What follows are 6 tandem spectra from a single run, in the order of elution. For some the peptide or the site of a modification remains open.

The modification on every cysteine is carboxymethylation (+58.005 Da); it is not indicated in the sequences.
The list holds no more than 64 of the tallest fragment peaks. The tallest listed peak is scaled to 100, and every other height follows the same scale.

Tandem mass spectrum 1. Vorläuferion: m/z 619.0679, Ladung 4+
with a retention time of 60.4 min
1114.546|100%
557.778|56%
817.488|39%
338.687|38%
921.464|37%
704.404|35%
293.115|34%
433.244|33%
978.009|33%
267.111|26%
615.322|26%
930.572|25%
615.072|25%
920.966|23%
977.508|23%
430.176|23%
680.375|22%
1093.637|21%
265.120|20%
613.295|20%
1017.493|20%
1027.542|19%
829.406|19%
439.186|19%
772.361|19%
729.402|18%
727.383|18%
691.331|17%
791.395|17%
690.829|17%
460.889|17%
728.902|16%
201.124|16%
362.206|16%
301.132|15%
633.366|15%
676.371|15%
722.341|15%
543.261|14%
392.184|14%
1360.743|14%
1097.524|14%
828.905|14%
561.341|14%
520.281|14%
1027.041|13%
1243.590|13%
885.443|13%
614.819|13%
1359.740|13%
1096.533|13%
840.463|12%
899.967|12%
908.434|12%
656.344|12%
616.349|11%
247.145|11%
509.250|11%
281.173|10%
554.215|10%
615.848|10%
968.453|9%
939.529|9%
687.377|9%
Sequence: KYEVLALLYHEPPEDDKASQK
Est. probability: 0.99
Calculated mass: 2472.2537 Da
Matched intensity: 90%
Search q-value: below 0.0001
Precursor neutral mass: 2472.242 Da
Fragment matches:
y3: 362.206
y4: 433.244
y5: 561.341
y5^2: 281.173
y6: 676.371
y6^2: 338.687
y7: 791.395
y9: 1017.493
y9^2: 509.250
y10: 1114.546
y10^2: 557.778
y11: 1243.590
y12^2: 690.829
y12^3: 460.889
y13^2: 772.361
y14^2: 828.905
y15^2: 885.443
y16^2: 920.966
y17^2: 977.508
y18^2: 1027.041
b4: 520.281
b5: 633.366
b6: 704.404
b7: 817.488
b8: 930.572
b9: 1093.637
b10^2: 615.848
b11: 1359.740
b11^2: 680.375
b12^2: 728.902
y10-H2O: 1096.533
y10-NH3: 1097.524
y11-H2O^2: 613.295
b6-NH3: 687.377
prec-NH3^4: 614.819
internal-YE-CO: 265.120
internal-HE: 267.111
internal-YE: 293.115
internal-YH: 301.132
internal-YEV: 392.184
internal-YHE: 430.176
internal-PPED: 439.186
internal-LYHE: 543.261
internal-PPEDD: 554.215
prec-NH3^4 13C: 615.072
prec-NH3^4 13C2: 615.322
b10^2 13C: 616.349
y12^2 13C: 691.331
b12^2 13C: 729.402
y14^2 13C: 829.406
y16^2 13C: 921.464
y17^2 13C: 978.009
y18^2 13C: 1027.542
b11 13C: 1360.743

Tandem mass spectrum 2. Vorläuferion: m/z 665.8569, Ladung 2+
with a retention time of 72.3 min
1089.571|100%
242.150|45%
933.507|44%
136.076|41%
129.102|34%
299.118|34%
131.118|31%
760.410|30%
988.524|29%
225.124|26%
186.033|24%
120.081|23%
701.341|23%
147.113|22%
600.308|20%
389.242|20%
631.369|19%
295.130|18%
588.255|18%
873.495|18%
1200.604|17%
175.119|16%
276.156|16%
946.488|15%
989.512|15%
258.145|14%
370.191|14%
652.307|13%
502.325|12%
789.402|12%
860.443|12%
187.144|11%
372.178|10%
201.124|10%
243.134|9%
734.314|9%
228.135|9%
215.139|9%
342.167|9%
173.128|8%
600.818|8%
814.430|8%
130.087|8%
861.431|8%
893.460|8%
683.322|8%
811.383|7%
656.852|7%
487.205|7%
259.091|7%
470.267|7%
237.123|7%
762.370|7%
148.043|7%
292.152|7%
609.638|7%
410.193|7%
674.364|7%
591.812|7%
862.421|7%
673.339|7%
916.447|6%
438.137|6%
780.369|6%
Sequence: LQTDIEEIIEK
Est. probability: 0.99
Calculated mass: 1329.7028 Da
Matched intensity: 48%
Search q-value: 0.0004
Precursor neutral mass: 1329.699 Da
Fragment matches:
y1: 147.113
y2: 276.156
y3: 389.242
y4: 502.325
y5: 631.369
y6: 760.410
y7: 873.495
y8: 988.524
y9: 1089.571
b2: 242.150
y1-H2O: 129.102
y1-NH3: 130.087
y2-H2O: 258.145
y10-NH3: 1200.604
y10-H2O^2: 600.308
b2-NH3: 225.124
b6-NH3: 683.322
b7-H2O: 811.383
prec-H2O^2: 656.852
internal-IE-CO: 215.139
internal-IE: 243.134
internal-EE: 259.091
internal-IEE: 372.178
internal-DIEE: 487.205

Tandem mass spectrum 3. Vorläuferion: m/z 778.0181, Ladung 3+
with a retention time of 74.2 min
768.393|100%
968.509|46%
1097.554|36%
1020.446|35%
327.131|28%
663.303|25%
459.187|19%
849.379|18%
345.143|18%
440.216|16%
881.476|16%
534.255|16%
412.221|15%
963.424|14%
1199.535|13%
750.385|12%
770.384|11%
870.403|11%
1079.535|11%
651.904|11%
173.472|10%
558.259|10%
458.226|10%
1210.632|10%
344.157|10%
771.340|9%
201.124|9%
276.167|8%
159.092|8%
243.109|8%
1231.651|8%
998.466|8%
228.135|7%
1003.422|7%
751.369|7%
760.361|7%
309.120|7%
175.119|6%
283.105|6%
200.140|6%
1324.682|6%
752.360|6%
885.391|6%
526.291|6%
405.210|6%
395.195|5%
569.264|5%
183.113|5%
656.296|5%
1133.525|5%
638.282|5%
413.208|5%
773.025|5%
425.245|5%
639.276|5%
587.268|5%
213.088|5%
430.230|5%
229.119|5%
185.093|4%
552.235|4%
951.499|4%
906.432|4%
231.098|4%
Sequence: LDEFEHVQSNLGNWEEETR
Est. probability: 0.99
Calculated mass: 2331.0404 Da
Matched intensity: 29%
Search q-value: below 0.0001
Precursor neutral mass: 2331.032 Da
Fragment matches:
y1: 175.119
y2: 276.167
y3: 405.210
y4: 534.255
y5: 663.303
y6: 849.379
y7: 963.424
y8: 1020.446
y9: 1133.525
b2: 229.119
b6: 771.340
b7: 870.403
b8: 998.466
b10: 1199.535
y8-NH3: 1003.422
y9-H2O^2: 558.259
a2: 201.124
immonium W: 159.092

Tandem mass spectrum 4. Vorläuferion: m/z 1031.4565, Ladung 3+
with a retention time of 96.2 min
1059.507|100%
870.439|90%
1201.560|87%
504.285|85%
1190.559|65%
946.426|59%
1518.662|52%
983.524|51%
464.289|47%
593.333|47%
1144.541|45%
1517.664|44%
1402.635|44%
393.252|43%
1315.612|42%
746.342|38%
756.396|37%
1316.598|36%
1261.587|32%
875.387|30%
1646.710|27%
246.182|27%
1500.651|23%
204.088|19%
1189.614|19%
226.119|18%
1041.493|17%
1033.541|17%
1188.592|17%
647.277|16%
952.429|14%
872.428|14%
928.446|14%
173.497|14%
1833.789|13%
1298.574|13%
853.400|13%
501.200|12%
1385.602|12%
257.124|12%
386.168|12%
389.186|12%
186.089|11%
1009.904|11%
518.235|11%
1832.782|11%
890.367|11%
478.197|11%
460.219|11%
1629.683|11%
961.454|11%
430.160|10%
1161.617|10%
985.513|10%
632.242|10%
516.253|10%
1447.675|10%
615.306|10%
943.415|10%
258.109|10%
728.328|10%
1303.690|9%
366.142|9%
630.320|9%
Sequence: MKEEEVEALMAGQEDSNGCINYEAFVK
Est. probability: 0.99
Calculated mass: 3091.3461 Da
Matched intensity: 73%
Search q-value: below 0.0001
Precursor neutral mass: 3091.348 Da
Fragment matches:
y2: 246.182
y3: 393.252
y4: 464.289
y5: 593.333
y6: 756.396
y7: 870.439
y8: 983.524
y9: 1144.541
y10: 1201.560
y11: 1315.612
y12: 1402.635
y13: 1517.664
y14: 1646.710
b3: 389.186
b4: 518.235
b5: 647.277
b6: 746.342
b7: 875.387
b8: 946.426
b9: 1059.507
b10: 1190.559
b11: 1261.587
y11-NH3: 1298.574
y12-NH3: 1385.602
y13-NH3: 1500.651
y14-NH3: 1629.683
b4-NH3: 501.200
b6-H2O: 728.328
b9-H2O: 1041.493
internal-GQ: 186.089
internal-AGQ: 257.124
internal-QE: 258.109
internal-AGQE: 386.168
internal-GQED: 430.160
internal-NYEA: 478.197
y13 13C: 1518.662

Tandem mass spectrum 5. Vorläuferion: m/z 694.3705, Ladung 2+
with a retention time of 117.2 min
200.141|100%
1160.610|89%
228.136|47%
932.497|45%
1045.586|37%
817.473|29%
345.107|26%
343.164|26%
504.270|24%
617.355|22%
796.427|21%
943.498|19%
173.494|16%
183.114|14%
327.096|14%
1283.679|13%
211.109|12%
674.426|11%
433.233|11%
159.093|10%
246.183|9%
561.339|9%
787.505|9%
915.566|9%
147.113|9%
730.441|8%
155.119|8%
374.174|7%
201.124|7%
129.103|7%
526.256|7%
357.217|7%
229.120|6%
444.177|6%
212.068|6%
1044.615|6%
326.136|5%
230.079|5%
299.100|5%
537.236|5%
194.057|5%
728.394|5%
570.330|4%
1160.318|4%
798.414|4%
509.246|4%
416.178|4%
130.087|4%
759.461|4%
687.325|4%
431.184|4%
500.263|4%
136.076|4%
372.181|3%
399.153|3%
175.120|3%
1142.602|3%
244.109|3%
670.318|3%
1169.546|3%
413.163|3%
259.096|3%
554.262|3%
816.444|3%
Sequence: QVDLHPEPLSPR
Est. probability: 0.75
Competing matches: VQDLHPEPLSPR - 0.05
These differ by one swap of neighbours.
Precursor neutral mass: 1386.726 Da
Fragment matches (top candidate):
y1: 175.120
y8: 932.497
y9: 1045.586
y10: 1160.610
b2: 228.136
b3: 343.164
y10-H2O: 1142.602
b2-NH3: 211.109
b3-NH3: 326.136
a2: 200.141
internal-LS-H2O: 183.114
internal-LS: 201.124
internal-DL: 229.120

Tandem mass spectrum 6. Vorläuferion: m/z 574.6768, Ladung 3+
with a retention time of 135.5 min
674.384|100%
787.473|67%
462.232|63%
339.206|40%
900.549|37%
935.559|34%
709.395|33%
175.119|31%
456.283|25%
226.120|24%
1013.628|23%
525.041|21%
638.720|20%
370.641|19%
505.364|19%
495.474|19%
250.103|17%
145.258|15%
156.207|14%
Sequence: IAEGIPQLLIVLTADR
Est. probability: 0.90
Calculated mass: 1721.0087 Da
Matched intensity: 73%
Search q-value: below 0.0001
Precursor neutral mass: 1721.009 Da
Fragment matches:
y1: 175.119
y4: 462.232
y6: 674.384
y7: 787.473
y8: 900.549
y9: 1013.628
b7: 709.395
b9: 935.559
internal-PQ: 226.120
internal-IPQ: 339.206

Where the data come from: This sample is of Sus scrofa origin. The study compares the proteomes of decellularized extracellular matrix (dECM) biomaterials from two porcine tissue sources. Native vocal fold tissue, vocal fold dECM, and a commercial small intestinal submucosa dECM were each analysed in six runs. Peptides were produced with trypsin as the protease. Spectrometer: Orbitrap Fusion.